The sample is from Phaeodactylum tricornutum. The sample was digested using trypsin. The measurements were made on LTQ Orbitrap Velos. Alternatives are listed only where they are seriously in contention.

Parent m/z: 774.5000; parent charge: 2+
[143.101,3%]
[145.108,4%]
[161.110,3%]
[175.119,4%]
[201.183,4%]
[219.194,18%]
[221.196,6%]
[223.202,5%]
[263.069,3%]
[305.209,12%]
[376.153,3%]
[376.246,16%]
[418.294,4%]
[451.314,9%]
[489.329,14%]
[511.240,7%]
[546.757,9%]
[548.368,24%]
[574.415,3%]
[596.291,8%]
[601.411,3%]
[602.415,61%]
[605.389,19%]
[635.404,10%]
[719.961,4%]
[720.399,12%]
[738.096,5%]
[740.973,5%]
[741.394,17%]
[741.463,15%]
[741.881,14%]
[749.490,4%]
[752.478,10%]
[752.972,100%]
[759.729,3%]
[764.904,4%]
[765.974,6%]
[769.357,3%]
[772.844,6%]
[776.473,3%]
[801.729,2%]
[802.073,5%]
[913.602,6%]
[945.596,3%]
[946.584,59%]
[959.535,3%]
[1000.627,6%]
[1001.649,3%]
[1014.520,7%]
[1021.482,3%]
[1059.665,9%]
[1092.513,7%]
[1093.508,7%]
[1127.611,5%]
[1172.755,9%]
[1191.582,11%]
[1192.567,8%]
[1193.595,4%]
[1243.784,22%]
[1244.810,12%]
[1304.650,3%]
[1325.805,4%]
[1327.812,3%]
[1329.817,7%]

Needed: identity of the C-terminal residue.
That is lysine (K).

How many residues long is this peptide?
Length: 9 residues.

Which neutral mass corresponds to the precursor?
1546.985 Da = 2 × (m/z − 1.00728).

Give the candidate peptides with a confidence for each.
[iTRAQ8plex]-ALLPTISPK[iTRAQ8plex]
Match confidence: very strong

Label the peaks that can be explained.
whole tag: 305.209
b1: 376.246
y1: 451.314
b2: 489.329
y2: 548.368
a3: 574.415
b3: 602.415
y3: 635.404
prec-NH3^2: 765.974
b6: 913.602
y6: 946.584
b7: 1000.627
y7: 1059.665
y8: 1172.755

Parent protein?
phosphatidate cytidylyltransferase (PHATRDRAFT_7678, B7GA50), residues 26 to 34.

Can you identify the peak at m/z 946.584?
m/z 946.584 represents y6, namely the last 6 residues (PTISPK), charge 1+.

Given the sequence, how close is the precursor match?
Expected m/z 774.5027; deviation -3.4 ppm.